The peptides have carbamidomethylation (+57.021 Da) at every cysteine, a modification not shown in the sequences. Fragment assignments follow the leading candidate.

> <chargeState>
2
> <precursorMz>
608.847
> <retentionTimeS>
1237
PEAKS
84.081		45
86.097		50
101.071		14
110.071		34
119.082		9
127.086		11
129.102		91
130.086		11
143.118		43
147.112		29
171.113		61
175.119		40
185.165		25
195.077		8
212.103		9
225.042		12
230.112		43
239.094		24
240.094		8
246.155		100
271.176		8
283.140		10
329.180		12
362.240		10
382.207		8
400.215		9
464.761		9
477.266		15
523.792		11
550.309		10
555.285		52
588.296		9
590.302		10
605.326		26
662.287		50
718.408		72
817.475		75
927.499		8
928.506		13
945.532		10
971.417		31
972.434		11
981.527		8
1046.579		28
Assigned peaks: 147.112 -> y1 +K; 362.240 -> y3 +SK; 477.266 -> y4 +D; 605.326 -> y5 +Q; 718.408 -> y6 +L; 817.475 -> y7 +V; 945.532 -> y8 +Q; 1046.579 -> y9 +T; 523.792 -> y9^2; 171.113 -> b2 +VA; 400.215 -> b4 +TQ; 129.102 -> y1-H2O; 130.086 -> y1-NH3; 588.296 -> y5-NH3; 928.506 -> y8-NH3; 464.761 -> y8-NH3^2; 550.309 -> y10-H2O^2; 382.207 -> b4-H2O; 143.118 -> a2; 212.103 -> internal TQ-H2O; 230.112 -> internal TQ; 329.180 -> internal TQV; 84.081 -> immonium K-NH3; 86.097 -> immonium L/I; 101.071 -> immonium Q
Candidates:
  VATQVLQDSKK - 99%
Chemical formula: C52H93N15O18; Calculated mass: 1215.6823 Da; Taxon: Dreissena polymorpha; Order not fixed by the main ion series: V1-A2, S9-K10

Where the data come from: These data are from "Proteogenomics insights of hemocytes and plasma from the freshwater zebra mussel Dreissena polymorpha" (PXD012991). Source species: Dreissena polymorpha. Protein digestion was performed with trypsin. Source instrument: Q Exactive.